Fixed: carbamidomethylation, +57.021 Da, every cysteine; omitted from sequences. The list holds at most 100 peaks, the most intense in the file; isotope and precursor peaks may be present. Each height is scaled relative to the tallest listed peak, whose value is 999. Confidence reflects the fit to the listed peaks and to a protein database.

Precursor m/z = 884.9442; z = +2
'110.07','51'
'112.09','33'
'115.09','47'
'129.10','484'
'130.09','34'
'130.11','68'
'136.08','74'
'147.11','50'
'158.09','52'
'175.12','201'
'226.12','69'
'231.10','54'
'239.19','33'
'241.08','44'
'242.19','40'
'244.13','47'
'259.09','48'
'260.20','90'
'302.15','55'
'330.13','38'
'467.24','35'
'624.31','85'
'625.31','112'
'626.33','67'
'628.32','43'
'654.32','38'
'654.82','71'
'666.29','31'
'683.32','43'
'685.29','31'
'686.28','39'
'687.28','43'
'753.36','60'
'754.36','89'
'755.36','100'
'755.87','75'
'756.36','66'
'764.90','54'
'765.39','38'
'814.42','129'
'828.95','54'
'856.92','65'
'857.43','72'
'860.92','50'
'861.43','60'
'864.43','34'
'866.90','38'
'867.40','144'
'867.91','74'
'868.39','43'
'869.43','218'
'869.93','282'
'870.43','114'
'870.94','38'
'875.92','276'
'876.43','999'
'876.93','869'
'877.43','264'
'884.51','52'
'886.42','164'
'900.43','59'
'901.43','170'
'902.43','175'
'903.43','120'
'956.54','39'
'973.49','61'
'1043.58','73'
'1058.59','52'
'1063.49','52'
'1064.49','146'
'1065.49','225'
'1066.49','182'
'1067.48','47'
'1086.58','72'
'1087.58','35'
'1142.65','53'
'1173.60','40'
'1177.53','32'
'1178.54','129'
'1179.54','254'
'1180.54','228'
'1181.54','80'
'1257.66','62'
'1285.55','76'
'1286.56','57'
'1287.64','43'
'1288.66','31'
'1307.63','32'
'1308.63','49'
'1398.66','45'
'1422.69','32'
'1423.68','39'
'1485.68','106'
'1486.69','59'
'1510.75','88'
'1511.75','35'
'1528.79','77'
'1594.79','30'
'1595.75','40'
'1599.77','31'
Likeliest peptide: R[+14.0157]ISIGGGSCAISGGYGSR
Confidence: strong
Also possible: none found
Modifications: methylation on R1; Formula: C72H121N25O25S; Precursor error: +3.0 ppm; Intensity explained: 36%; Bonds covered: 9 of 17; Order not fixed by the main ion series: R1-I2, G5-A10, Y15-G16
Identified fragments:
prec-NH3 2+: 876.43
prec-NH3 2+ M+1: 876.93
prec-H2O 2+: 875.92
prec-NH3 2+ M+2: 877.43
y1: 175.12
y16: 1485.68
b16 2+: 754.36
y14: 1285.55
Y immonium: 136.08
b11: 1086.58
b10: 973.49
y16 M+1: 1486.69
y14 M+1: 1286.56
y3-NH3: 302.15
y1-NH3: 158.09
y15: 1398.66
y7: 683.32
b14: 1287.64
b12: 1173.60
b11 M+1: 1087.58
R-NH3 immonium: 112.09
y7-NH3: 666.29
b14 M+1: 1288.66
b17: 1594.79

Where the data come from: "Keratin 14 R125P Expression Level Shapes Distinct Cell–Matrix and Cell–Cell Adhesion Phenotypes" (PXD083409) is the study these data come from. Taxonomy: Homo sapiens. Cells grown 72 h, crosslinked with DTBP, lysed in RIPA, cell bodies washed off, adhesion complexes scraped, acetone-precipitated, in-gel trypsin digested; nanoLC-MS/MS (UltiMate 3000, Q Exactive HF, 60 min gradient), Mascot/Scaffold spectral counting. Recorded for this sample: material: integrin adhesion complexes from keratinocytes; time: 72 h culture; extract: DTBP-crosslinked integrin adhesion complex isolation, in-gel trypsin digestion. Proteins were subjected to digestion with trypsin. Spectrometer: Q Exactive HF.